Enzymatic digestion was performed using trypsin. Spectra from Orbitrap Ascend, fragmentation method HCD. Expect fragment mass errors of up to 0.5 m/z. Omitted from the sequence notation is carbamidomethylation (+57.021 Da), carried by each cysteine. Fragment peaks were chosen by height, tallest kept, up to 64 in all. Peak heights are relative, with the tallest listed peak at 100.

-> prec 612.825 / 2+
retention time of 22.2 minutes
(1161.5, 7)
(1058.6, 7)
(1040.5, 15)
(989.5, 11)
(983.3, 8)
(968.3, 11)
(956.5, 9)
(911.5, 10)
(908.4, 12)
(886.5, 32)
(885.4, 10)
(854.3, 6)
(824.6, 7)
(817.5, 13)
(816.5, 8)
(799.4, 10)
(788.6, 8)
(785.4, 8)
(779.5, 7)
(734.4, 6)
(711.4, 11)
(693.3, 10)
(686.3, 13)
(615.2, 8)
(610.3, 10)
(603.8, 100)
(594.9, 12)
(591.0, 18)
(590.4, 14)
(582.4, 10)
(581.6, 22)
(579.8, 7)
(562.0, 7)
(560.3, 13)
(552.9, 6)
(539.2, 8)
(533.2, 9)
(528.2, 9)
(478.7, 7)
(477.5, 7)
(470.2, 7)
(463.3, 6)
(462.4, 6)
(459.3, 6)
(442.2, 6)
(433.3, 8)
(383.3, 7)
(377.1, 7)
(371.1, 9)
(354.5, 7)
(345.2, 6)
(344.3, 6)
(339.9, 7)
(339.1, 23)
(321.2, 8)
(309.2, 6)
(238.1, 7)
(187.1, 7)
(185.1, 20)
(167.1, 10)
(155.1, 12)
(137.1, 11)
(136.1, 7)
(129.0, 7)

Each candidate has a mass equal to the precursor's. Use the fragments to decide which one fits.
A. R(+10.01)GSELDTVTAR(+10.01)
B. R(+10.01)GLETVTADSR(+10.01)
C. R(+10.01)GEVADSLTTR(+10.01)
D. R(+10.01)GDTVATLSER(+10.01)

D, namely R(+10.01)GDTVATLSER(+10.01). Totals of matched b and y ions: 5 for A, 4 for B, 4 for C and 13 for D.

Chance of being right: 99%
Peak labels: y1-H2O (167.1); y1 (185.1); b3-H2O (321.2); b3 (339.1); b5 (539.2); precursor-H2O 2+ (603.8); b6 (610.3); y5 (615.2); y6 (686.3); b7-H2O (693.3); b7 (711.4); y7 (785.4); b8 (824.6); y8 (886.5); b9 (911.5); b10 (1040.5); y10 (1058.6)